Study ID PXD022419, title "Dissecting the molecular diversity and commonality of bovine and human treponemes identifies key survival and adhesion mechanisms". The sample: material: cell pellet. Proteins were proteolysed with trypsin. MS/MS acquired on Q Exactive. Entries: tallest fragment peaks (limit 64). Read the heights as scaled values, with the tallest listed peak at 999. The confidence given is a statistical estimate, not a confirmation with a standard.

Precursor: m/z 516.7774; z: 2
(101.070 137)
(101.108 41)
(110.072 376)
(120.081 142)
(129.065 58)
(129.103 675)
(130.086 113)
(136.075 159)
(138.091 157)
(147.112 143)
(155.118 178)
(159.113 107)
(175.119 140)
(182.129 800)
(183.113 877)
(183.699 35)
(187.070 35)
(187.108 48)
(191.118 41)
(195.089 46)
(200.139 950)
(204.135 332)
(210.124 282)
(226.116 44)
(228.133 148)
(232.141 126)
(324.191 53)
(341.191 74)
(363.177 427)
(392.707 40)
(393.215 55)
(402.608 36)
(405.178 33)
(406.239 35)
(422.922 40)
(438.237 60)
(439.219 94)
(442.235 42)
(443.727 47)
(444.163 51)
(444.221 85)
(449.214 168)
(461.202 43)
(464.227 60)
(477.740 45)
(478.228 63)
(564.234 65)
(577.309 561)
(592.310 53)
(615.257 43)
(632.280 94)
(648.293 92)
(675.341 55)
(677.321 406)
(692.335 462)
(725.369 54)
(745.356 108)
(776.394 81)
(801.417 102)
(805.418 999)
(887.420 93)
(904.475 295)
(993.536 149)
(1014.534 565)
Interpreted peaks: 147.112 = y1, 204.135 = y2, 341.191 = y3, 442.235 = y4, 692.335 = y6, 805.418 = y7, 904.475 = y8, 228.133 = b2, 478.228 = b4, 443.727 = b8^2, 129.103 = y1-18, 130.086 = y1-17, 187.108 = y2-17, 210.124 = b2-18, 324.191 = b3-17, 461.202 = b4-17, 675.341 = b6-17, 101.070 = a1, 200.139 = a2, 101.108 = imm(K), 110.072 = imm(H)
Peptide: QVLDLTHGK and a sodium ion in place of a proton (+21.982 Da), position not fixed by the fragments
Match confidence: 90%
Close rivals: -
Precursor neutral mass: 1031.540 Da